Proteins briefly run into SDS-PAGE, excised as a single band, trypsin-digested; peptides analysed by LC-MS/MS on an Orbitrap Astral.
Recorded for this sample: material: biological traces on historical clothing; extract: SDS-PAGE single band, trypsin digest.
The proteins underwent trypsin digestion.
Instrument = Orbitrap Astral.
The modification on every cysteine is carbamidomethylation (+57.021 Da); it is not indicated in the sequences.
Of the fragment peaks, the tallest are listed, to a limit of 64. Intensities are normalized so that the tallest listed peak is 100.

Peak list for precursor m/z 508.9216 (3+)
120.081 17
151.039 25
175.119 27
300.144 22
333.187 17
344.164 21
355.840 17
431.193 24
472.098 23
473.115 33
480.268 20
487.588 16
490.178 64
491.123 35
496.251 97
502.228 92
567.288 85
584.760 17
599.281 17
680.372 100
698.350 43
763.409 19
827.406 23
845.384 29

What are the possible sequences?
PGFEAPVM[Oxidation]LAYSAR (near certain)

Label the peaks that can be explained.
175.12: y1
333.19: y3
496.25: y4
567.29: y5
680.37: y6
827.41: y7
431.19: b4
502.23: b5
599.28: b6
698.35: b7
845.38: b8
763.41: y7-64
487.59: precursor-64^3
344.16: internal PVM[Oxidation]
120.08: imm F

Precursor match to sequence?
Referenced to the computed m/z of 508.9220, the error is -0.8 ppm.

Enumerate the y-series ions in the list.
y1, y3, y4, y5, y6 and y7.